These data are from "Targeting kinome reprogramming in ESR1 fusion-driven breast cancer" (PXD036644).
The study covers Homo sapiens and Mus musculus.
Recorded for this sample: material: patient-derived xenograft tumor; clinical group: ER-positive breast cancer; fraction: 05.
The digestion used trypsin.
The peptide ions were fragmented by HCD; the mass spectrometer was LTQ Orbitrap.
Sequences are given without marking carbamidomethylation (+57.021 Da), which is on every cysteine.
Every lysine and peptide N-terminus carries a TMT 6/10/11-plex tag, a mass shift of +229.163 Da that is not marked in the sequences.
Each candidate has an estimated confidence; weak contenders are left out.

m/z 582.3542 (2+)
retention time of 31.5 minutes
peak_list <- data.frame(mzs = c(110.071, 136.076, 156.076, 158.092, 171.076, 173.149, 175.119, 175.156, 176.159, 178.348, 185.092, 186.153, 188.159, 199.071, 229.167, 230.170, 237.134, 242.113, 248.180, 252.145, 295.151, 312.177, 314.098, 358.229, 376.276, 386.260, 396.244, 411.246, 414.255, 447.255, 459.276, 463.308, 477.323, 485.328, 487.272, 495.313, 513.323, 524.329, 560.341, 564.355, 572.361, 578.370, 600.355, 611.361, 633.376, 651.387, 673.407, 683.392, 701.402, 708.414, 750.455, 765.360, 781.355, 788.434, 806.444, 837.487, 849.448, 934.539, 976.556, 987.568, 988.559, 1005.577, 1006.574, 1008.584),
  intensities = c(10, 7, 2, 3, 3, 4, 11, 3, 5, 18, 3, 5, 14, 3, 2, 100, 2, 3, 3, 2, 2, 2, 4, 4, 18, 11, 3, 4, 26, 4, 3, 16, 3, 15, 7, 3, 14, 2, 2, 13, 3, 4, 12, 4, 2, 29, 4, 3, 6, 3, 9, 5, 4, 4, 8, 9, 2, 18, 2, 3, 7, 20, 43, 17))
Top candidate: PSVSTSK
Posterior probability: 0.99
Molecular formula: C45[13C]8H92N10[15N]2O16
Theoretical neutral mass: 1162.6963 Da
Precursor error: -2.1 ppm
Bonds covered: 6 of 6
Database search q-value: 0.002
Protein match: Electrogenic aspartate/glutamate antiporter SLC25A13, mitochondrial (SLC25A13, Q9UJS0)
Measured neutral mass: 1162.694 Da
Stretches of unproven order: none
Peak assignments: 376.276 is y1; 463.308 is y2; 564.355 is y3; 651.387 is y4; 750.455 is y5; 837.487 is y6; 414.255 is b2; 513.323 is b3; 600.355 is b4; 701.402 is b5; 788.434 is b6; 633.376 is y4-18; 396.244 is b2-18; 495.313 is b3-18; 683.392 is b5-18; 386.260 is a2; 485.328 is a3; 572.361 is a4; 673.407 is a5; 230.170 is intact tag